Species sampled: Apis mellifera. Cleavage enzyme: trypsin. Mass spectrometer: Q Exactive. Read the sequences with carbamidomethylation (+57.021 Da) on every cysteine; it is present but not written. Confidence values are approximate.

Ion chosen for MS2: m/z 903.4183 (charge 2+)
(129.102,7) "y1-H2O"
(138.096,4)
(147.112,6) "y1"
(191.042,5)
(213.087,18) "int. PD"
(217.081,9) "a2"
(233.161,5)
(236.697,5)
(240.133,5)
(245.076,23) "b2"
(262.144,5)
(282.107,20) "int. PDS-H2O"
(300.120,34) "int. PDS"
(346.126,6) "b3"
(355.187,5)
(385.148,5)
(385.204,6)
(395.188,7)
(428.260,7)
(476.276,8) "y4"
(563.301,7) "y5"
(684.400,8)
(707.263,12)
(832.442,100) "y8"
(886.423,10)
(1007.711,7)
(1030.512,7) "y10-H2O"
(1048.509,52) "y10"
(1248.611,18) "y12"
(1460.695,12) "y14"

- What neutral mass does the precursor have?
  That works out to 1804.822 Da: (m/z − 1.00728) × 2.

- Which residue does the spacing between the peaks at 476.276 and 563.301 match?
  Gap of 87.025 observed, consistent with residue mass 87.032 for serine (S).

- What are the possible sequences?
  DETPDSISEPTASTVEK - firm, 99%

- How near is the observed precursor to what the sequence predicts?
  Calc. m/z 903.4180, error +0.3 ppm.